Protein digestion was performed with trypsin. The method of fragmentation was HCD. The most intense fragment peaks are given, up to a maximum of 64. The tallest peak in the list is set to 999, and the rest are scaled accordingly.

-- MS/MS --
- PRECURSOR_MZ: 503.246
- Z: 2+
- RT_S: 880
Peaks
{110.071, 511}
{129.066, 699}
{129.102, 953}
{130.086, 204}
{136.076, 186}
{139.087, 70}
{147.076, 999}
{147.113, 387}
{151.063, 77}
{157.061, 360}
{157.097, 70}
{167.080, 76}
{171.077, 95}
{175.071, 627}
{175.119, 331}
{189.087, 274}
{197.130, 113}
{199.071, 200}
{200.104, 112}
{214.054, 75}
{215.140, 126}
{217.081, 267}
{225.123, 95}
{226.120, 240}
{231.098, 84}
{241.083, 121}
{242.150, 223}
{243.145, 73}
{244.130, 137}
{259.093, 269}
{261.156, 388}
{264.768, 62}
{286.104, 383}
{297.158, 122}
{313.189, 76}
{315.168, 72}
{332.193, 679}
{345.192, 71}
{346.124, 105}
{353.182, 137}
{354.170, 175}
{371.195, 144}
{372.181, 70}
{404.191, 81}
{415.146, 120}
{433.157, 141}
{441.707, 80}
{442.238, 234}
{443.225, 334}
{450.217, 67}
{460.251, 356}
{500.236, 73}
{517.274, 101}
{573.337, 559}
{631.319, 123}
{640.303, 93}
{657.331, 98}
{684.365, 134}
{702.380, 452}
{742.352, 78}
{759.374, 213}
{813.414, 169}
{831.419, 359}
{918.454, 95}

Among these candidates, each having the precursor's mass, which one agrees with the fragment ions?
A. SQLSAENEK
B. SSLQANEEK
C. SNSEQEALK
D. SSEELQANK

Candidate D. A count of matched b and y ions gives 2 for A, 4 for B, 2 for C and 10 for D.

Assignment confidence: 99%
Fragment annotation:
m/z 129.102: y1-H2O
m/z 130.086: y1-NH3
m/z 147.076: a2
m/z 147.113: y1
m/z 157.061: b2-H2O
m/z 175.071: b2
m/z 189.087: internal SE-CO
m/z 199.071: internal SE-H2O
m/z 200.104: internal QA
m/z 217.081: internal SE
m/z 231.098: internal EE-CO
m/z 241.083: internal EE-H2O
m/z 242.150: internal LQ
m/z 243.145: y2-H2O
m/z 244.130: y2-NH3
m/z 259.093: internal EE
m/z 261.156: y2
m/z 286.104: b3-H2O
m/z 313.189: internal LQA
m/z 315.168: y3-NH3
m/z 332.193: y3
m/z 346.124: internal SEE
m/z 353.182: internal ELQ-H2O
m/z 371.195: internal ELQ
m/z 415.146: b4-H2O
m/z 433.157: b4
m/z 442.238: y4-H2O
m/z 443.225: y4-NH3
m/z 460.251: y4
m/z 500.236: internal EELQ
m/z 573.337: y5
m/z 684.365: y6-H2O
m/z 702.380: y6
m/z 813.414: y7-H2O
m/z 831.419: y7
m/z 918.454: y8